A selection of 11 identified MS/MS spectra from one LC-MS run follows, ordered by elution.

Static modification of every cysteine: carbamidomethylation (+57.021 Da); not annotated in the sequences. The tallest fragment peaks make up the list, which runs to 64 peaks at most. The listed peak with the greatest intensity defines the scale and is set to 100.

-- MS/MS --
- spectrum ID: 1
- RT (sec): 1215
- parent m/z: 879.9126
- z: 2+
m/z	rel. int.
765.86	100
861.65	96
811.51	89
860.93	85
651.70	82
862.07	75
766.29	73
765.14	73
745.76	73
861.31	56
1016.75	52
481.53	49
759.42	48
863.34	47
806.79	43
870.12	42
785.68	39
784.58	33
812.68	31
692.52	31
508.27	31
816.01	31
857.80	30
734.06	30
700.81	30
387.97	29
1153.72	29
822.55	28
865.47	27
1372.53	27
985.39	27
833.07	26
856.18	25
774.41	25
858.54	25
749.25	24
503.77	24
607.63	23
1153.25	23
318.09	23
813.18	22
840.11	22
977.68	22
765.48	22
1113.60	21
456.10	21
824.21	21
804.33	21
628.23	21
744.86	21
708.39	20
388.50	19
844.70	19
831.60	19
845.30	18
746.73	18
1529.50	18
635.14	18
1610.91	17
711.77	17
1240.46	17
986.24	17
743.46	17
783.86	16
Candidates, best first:
  SSSGGTEHIEKEEPSGK [0.90]
Neutral mass: 1757.811 Da | Order not fixed by the main ion series: S1-G5, T6-E7, E12-G16
Annotated peaks: 628.23 is y6-H2O, 692.52 is y12++, 743.46 is b8, 774.41 is y7, 806.79 is b16++, 856.18 is b9, 985.39 is b10, 986.24 is b10 iso1, 1016.75 is y9, 1113.60 is b11, 1153.72 is y10

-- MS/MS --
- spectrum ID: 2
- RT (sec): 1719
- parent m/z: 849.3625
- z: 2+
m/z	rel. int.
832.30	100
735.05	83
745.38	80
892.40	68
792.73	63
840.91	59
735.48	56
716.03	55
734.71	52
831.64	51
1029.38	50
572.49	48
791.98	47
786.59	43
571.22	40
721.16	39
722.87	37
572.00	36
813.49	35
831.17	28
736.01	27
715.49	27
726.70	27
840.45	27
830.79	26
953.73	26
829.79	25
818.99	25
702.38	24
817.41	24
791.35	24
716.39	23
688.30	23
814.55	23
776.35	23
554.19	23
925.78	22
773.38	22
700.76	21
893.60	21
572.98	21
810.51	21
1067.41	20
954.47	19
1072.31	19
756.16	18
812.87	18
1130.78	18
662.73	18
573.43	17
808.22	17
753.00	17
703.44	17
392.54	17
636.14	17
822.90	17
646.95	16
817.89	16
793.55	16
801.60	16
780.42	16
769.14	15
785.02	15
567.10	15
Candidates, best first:
  YNNNYHFGGGGGGNNR [0.90]
Protein's organism: Arabidopsis thaliana | Neutral mass: 1696.710 Da | Order not fixed by the main ion series: Y1-Y5, G10-R16
Annotated peaks: 688.30 is y8, 745.38 is y9, 840.45 is prec-H2O++, 892.40 is y10, 1029.38 is y11, 1067.41 is b9

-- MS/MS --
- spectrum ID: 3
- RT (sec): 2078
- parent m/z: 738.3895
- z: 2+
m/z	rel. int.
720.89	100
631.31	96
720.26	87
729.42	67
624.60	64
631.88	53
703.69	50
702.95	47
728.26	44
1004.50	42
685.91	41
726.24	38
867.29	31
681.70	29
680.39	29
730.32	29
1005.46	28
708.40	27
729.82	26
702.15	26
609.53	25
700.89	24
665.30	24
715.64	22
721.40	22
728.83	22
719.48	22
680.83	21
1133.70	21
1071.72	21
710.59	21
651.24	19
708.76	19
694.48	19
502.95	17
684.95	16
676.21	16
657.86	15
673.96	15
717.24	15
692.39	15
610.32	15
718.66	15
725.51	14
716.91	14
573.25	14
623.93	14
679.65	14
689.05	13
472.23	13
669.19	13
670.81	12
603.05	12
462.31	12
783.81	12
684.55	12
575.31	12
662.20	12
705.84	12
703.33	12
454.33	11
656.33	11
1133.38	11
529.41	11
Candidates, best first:
  TLKEHEYIGMVR [0.99]
Protein's organism: Arabidopsis thaliana | Neutral mass: 1474.764 Da | Order not fixed by the main ion series: T1-L2, E6-Y7, M10-R12
Annotated peaks: 454.33 is b4-H2O, 462.31 is y4, 472.23 is b4, 502.95 is y8++, 575.31 is y5, 631.31 is y10++, 729.42 is prec-H2O++, 867.29 is y7, 1004.50 is y8, 1005.46 is y8 iso1, 1071.72 is b9, 1133.70 is y9

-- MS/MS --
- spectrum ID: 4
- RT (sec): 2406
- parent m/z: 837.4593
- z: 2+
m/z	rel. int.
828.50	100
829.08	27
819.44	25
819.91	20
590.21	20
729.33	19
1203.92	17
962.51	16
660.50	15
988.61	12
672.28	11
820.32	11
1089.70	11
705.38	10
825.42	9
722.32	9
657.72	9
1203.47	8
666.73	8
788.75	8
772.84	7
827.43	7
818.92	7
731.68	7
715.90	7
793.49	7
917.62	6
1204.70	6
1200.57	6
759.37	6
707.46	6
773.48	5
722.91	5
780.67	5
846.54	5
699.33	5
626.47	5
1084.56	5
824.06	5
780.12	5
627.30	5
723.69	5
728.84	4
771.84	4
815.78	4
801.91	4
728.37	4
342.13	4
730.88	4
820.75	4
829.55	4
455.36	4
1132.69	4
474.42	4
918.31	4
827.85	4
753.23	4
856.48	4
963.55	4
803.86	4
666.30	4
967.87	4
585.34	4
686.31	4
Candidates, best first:
  ENVKNTAASVGEITLK [0.99]
Neutral mass: 1672.904 Da | Order not fixed by the main ion series: E1-K4, S9-V10, G11-E12, I13-K16
Annotated peaks: 474.42 is y4, 585.34 is b5, 657.72 is y13-H2O++ or b13++, 660.50 is y6, 729.33 is a7, 846.54 is y8, 917.62 is y9, 988.61 is y10, 1089.70 is y11, 1200.57 is b12, 1203.92 is y12

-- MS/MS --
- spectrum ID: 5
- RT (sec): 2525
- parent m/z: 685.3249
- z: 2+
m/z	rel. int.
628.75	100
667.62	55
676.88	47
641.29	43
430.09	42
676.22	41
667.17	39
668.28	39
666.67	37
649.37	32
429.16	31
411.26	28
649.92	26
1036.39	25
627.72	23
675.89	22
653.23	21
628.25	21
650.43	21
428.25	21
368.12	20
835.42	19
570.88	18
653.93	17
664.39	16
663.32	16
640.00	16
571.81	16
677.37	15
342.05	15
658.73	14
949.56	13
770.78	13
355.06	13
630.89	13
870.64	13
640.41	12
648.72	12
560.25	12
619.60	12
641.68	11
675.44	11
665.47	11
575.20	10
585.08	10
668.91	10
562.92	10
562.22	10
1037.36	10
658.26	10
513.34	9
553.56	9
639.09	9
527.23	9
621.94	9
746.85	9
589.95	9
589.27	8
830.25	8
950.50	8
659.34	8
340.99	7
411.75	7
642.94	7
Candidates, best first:
  YGLSNGESGGMLGK [0.90]
Neutral mass: 1368.635 Da | Order not fixed by the main ion series: Y1-S4, G6-E7, G9-K14
Annotated peaks: 562.22 is y6, 575.20 is b6-NH3, 649.37 is y7, 676.22 is prec-H2O++, 835.42 is y9, 949.56 is y10, 950.50 is y10 iso1, 1036.39 is y11 or b11-NH3

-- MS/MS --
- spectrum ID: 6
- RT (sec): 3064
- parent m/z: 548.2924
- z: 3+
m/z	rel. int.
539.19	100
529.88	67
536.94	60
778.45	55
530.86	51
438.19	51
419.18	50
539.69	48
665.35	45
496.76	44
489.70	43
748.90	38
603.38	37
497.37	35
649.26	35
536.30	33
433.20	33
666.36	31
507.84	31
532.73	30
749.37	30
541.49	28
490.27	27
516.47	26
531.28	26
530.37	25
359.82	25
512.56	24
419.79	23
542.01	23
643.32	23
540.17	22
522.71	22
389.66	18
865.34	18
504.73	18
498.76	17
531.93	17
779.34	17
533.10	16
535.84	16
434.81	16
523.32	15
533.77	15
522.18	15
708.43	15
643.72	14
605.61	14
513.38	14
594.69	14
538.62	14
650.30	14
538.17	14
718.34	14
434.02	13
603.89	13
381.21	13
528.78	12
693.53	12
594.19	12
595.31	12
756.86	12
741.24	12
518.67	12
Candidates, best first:
  AKFGENAFLNIYQK [0.99]
Neutral mass: 1641.855 Da | Order not fixed by the main ion series: A1-F3, G4-N6, N10-I11, Y12-Q13
Annotated peaks: 359.82 is b7++, 433.20 is b8++, 438.19 is y3, 489.70 is b9++, 498.76 is y8++, 603.38 is b11++, 649.26 is y11++, 665.35 is y5, 718.34 is b7, 748.90 is b13++, 778.45 is y6, 779.34 is y6 iso1, 865.34 is b8

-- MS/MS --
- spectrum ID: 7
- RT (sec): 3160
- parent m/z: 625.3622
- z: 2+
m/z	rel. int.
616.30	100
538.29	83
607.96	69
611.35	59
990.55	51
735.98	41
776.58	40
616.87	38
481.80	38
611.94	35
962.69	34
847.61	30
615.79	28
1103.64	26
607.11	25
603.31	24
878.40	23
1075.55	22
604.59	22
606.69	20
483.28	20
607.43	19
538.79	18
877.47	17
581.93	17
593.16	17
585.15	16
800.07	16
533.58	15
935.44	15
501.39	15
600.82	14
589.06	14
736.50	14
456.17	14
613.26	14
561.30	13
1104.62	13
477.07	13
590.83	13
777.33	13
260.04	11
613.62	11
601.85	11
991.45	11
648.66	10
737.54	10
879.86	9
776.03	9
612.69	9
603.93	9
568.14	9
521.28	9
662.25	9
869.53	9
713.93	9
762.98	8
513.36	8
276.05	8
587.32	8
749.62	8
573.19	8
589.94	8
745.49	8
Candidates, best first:
  SSLDAFKQILK [0.99]
Protein's organism: Arabidopsis thaliana | Neutral mass: 1248.710 Da | Order not fixed by the main ion series: F6-K7
Annotated peaks: 456.17 is b5-H2O, 481.80 is y8++, 483.28 is y4-H2O, 501.39 is y4, 538.29 is y9++, 581.93 is y10++, 603.31 is b6-H2O, 616.30 is prec-H2O++, 776.58 is y6, 847.61 is y7, 877.47 is b8, 962.69 is y8, 990.55 is b9, 991.45 is b9 iso1, 1075.55 is y9 or a10, 1103.64 is b10, 1104.62 is b10 iso1

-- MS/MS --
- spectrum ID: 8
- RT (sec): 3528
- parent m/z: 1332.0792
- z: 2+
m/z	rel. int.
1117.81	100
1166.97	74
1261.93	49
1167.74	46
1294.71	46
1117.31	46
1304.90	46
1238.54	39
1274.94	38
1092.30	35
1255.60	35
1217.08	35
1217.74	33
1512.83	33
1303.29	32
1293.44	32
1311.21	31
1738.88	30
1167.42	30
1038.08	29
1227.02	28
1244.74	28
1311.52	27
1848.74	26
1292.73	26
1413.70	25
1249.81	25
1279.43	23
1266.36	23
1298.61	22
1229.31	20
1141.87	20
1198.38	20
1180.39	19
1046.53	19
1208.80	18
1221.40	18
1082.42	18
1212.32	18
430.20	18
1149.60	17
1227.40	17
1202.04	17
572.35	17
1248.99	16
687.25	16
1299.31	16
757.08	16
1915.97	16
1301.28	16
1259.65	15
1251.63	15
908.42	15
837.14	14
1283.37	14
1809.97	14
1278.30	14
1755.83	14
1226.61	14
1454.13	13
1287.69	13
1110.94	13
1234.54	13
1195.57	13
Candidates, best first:
  GQGYNNGYANQDSNMYATAAAAVPGAS [0.90]
Neutral mass: 2662.144 Da | Order not fixed by the main ion series: G1-Y8, N10-Q11, D12-S13, N14-A17, T18-A20, V23-S27
Annotated peaks: 430.20 is y5, 572.35 is y7, 908.42 is b9-NH3, 1149.60 is b11-H2O, 1167.42 is b11, 1294.71 is y14, 1738.88 is y18, 1809.97 is y19, 1848.74 is b17

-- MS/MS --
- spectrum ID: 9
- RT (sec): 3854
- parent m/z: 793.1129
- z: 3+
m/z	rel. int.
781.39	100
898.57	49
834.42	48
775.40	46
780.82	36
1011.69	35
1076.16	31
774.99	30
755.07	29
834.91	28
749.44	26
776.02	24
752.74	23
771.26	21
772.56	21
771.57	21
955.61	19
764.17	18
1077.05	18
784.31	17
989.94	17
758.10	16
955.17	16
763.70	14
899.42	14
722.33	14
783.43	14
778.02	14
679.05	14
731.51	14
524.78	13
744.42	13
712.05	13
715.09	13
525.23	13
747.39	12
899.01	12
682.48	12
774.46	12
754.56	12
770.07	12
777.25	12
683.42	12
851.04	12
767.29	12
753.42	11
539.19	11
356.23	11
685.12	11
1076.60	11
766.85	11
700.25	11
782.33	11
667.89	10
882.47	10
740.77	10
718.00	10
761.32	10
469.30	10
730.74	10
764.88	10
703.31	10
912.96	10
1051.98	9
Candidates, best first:
  ILEILQYVAAQSTPRPQPPQK [0.99]
Neutral mass: 2376.317 Da | Order not fixed by the main ion series: Y7-V8, A10-P19, Q20-K21
Annotated peaks: 356.23 is b3, 469.30 is y4 or b4, 667.89 is y12++, 703.31 is y13++, 834.42 is y15++, 898.57 is y16++, 955.17 is y17++ or b17++, 1011.69 is y18++, 1051.98 is b19++, 1076.16 is y19++

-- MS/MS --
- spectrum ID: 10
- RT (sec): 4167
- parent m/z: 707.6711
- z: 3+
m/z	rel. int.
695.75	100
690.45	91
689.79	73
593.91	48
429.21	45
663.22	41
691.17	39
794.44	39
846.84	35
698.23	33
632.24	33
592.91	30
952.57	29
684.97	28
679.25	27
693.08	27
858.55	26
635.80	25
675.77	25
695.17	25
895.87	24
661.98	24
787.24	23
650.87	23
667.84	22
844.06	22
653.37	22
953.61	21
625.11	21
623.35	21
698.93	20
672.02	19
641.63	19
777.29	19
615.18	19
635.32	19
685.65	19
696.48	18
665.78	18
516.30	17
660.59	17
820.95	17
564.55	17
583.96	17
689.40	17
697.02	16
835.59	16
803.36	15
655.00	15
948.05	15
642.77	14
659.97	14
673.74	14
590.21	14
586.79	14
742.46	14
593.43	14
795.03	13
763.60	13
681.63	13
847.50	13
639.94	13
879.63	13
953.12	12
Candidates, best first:
  NICGVDSMVSTVAATVSTTAH [0.90]
Neutral mass: 2119.991 Da | Order not fixed by the main ion series: N1-V12, A14-T15, T18-H21
Annotated peaks: 429.21 is y4, 516.30 is y5, 615.18 is y6, 632.24 is b12++, 667.84 is b13++, 787.24 is y8, 794.44 is b16-H2O++, 803.36 is b16++, 846.84 is b17++

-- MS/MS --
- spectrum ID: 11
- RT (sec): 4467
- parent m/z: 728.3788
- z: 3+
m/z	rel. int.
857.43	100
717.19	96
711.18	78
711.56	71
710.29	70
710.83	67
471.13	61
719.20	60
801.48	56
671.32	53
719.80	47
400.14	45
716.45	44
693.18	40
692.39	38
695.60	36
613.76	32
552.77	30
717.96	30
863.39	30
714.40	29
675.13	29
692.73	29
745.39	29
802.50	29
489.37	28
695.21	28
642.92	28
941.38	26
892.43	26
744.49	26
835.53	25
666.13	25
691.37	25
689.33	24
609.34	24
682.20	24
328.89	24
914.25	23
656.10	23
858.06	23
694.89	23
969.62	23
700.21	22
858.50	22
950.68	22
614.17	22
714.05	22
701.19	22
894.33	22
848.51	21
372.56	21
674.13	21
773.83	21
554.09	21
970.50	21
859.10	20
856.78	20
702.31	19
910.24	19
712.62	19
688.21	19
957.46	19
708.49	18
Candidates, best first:
  [Gln->pyro-Glu]-QCGAAPGDLILFGVGPVTSVNK [0.90]
Neutral mass: 2182.115 Da | Order not fixed by the main ion series: Q1-A4, P6-L9, G13-V14, P16-K22
Annotated peaks: 400.14 is b4, 471.13 is b5, 552.77 is y11++, 609.34 is y12++, 613.76 is b12++, 666.13 is y13++, 711.56 is b15-H2O++, 744.49 is y7, 801.48 is y8, 802.50 is y8 iso1, 857.43 is y17++, 892.43 is y18++, 957.46 is y10

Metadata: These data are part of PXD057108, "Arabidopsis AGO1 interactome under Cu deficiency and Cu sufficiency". Derived from Arabidopsis thaliana. The study searches for proteins interacting with ARGONAUTE 1 (AGO1) in Arabidopsis seedlings grown under copper deficiency or copper sufficiency. Twin-Strep-tagged AGO1 complexes from independent transgenic lines were affinity purified and identified by tandem MS, with a TST-GFP line as a control for nonspecific binding. Sample conditions: strain: Col-0; material: seedlings; time: 12 days growth; extract: Strep-Tactin affinity purification of TST-AGO1 complexes. The protease here was trypsin. The measurements used Orbitrap Fusion as the mass spectrometer and CID for fragmentation. Expect fragment mass errors of up to 0.5 m/z.